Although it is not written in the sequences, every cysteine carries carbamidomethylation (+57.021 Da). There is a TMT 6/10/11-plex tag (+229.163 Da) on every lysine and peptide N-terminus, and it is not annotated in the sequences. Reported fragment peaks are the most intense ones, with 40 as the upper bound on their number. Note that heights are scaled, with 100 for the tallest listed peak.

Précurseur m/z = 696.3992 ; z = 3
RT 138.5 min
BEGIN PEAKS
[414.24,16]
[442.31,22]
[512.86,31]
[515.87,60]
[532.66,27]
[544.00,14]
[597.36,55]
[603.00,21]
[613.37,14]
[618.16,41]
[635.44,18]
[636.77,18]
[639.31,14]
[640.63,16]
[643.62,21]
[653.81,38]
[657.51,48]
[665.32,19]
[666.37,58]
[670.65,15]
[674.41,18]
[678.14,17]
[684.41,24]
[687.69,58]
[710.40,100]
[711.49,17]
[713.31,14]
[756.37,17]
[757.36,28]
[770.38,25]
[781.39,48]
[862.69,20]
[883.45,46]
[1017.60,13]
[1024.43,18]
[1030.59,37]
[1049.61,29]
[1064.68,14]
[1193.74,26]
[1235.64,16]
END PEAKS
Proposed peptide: LLQEGIFYLAPHLSTR - 99%
Bonds covered: 8 of 15
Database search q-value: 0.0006
Annotation:
442.31 → b6 2+
515.87 → b7 2+
597.36 → b8 2+
603.00 → y10 2+
613.37 → y5
653.81 → b9 2+
687.69 → y12 2+
710.40 → y6
711.49 → y6 iso1
713.31 → b4
770.38 → b5
781.39 → y7
883.45 → b6
1030.59 → b7
1193.74 → b8

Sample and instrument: Sample origin: Paratrimastix pyriformis. Recorded for this sample: material: cells; tmt channels: differential centrifugation subcellular fractions (LOPIT). Digestion was done with trypsin. Instrument: Orbitrap Fusion, CID. Fragment tolerance: 0.5 m/z.